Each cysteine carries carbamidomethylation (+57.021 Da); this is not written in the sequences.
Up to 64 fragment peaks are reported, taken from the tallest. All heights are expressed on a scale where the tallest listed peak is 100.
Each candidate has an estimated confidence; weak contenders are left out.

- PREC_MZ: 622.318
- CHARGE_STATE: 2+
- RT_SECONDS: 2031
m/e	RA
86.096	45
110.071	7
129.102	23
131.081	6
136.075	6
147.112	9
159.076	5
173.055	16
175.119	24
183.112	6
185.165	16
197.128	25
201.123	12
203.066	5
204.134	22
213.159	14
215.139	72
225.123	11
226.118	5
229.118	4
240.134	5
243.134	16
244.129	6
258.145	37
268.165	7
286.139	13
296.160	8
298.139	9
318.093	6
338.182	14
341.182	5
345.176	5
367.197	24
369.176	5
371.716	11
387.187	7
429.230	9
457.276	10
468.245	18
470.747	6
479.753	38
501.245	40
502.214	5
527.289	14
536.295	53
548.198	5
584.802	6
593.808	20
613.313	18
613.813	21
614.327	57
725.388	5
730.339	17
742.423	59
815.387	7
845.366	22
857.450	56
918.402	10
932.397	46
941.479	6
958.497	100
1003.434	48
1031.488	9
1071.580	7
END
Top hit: GN[Deamidated]LTDKLYYR
Conf.: near certain
PTMs: deamidation on N2
Monoisotopic mass: 1242.6245 Da
Explained intensity: 67%
Cleavages seen: 9 of 9
Precursor neutral mass: 1242.621 Da
Fragment annotation:
- 86.096: immonium L/I
- 136.075: immonium Y
- 173.055: b2
- 175.119: y1
- 197.128: int LT-H2O
- 201.123: int N[Deamidated]L-CO
- 215.139: int LT
- 229.118: int N[Deamidated]L
- 244.129: int DK
- 258.145: a3
- 286.139: b3
- 338.182: y2
- 345.176: int TDK
- 369.176: b4-H2O
- 371.716: y5^2
- 387.187: b4
- 429.230: y6^2
- 470.747: y7-H2O^2
- 479.753: y7^2
- 501.245: y3
- 502.214: b5
- 527.289: y8-H2O^2
- 536.295: y8^2
- 584.802: y9-H2O^2
- 593.808: y9^2
- 613.313: prec-H2O^2
- 613.813: prec-H2O^2 13C
- 614.327: y4
- 725.388: b7-H2O
- 742.423: y5
- 857.450: y6
- 941.479: y7-NH3
- 958.497: y7
- 1071.580: y8

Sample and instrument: Taxon: Prevotella intermedia ATCC 25611 = DSM 20706. Recorded for this sample: strain: ATCC 25611. The peptides come from proteins digested with trypsin. The measurements were made on Orbitrap Fusion Lumos.